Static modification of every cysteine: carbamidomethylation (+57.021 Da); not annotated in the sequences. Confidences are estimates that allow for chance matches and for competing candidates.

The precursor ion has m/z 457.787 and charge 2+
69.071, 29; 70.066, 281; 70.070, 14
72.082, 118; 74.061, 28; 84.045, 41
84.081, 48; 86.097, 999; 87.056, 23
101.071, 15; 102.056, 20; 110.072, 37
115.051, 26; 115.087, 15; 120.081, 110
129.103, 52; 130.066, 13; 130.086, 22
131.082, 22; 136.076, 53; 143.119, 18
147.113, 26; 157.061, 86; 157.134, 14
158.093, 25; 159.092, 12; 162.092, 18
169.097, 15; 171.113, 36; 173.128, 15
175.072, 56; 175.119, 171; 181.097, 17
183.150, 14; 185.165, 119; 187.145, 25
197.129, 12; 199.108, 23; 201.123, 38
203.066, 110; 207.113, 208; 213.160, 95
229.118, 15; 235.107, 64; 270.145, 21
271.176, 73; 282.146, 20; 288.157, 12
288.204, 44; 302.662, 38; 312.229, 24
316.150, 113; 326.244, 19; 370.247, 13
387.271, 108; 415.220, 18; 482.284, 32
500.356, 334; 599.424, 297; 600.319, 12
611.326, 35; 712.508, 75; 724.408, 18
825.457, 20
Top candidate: SDIVLVIR, 99%
Mods: none
Matched intensity: 64%
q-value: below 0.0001
Source protein: Eukaryotic translation initiation factor 2 subunit 1 (A0A068Y2X8)
Protein positions: 67-74
Measured neutral mass: 913.559 Da
Residues whose order the peaks leave open: S1-D2
Interpreted peaks: 72.082 [immonium V]; 86.097 [immonium L/I]; 158.093 [y1-NH3]; 175.072 [a2]; 175.119 [y1]; 185.165 [int IV-CO]; 201.123 [int DI-CO]; 203.066 [b2]; 213.160 [int IV]; 229.118 [int DI]; 271.176 [y2-NH3]; 288.157 [a3]; 288.204 [y2]; 312.229 [int VLV]; 316.150 [b3]; 326.244 [int IVL]; 370.247 [y3-NH3]; 387.271 [y3]; 415.220 [b4]; 500.356 [y4]; 599.424 [y5]; 712.508 [y6]

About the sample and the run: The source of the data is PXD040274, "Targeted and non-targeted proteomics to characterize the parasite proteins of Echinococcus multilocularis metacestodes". Organism(s): Echinococcus multilocularis. Recorded for this sample: material: metacestode vesicle tissue; method: nanoLC C18, Q Exactive, data-dependent label-free. Enzyme: trypsin. Fragmented by HCD.